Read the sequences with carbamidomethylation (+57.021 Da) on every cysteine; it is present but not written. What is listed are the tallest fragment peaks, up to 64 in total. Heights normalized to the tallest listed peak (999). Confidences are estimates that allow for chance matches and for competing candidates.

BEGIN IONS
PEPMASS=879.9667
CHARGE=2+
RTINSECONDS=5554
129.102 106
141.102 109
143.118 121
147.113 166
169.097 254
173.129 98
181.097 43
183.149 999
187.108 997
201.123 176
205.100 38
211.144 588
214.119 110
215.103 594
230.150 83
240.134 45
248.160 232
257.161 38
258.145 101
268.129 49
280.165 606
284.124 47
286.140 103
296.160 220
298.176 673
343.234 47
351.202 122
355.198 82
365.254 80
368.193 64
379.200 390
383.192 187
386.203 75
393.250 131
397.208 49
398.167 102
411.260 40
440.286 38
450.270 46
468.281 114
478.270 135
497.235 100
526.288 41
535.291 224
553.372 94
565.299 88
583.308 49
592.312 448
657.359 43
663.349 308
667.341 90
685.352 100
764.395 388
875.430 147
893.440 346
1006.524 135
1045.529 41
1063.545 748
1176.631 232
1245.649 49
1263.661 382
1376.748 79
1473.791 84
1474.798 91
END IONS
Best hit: DVAPLSLGIETAGGVMTK [99%]
Modifications: none; Elemental formula: C76H131N19O26S; Calculated mass: 1757.9233 Da; Bonds covered: 16 of 17; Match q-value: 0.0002; Cleavage: one end was not made by the enzyme; Order taken from the database: D1-V2
Assignments: y1 = 147.113 | y2 = 248.160 | y3 = 379.200 | y4 = 478.270 | y5 = 535.291 | y6 = 592.312 | y7 = 663.349 | y8 = 764.395 | y9 = 893.440 | y10 = 1006.524 | y11 = 1063.545 | y12 = 1176.631 | y13 = 1263.661 | y14 = 1376.748 | y15 = 1473.791 | b2 = 215.103 | b3 = 286.140 | b4 = 383.192 | b6 = 583.308 | y1-H2O = 129.102 | y2-H2O = 230.150 | y9-H2O = 875.430 | y11-H2O = 1045.529 | y13-H2O = 1245.649 | b3-H2O = 268.129 | b6-H2O = 565.299 | a2 = 187.108 | a3 = 258.145 | a4 = 355.198 | int(AP-CO) = 141.102 | int(AP) = 169.097 | int(LS-CO) = 173.129 | int(PL-CO) = 183.149 | int(LS) = 201.123 | int(PL) = 211.144 | int(GGV) = 214.119 | int(PLS-H2O) = 280.165 | int(PLS) = 298.176 | int(PLSL) = 411.260 | int(PLSLG) = 468.281 | y15+i = 1474.798

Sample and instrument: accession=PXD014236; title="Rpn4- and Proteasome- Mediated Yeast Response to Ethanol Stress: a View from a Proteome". Species sampled: Saccharomyces cerevisiae. Cleaved with trypsin. The mass spectrometer used for acquisition was Q Exactive HF.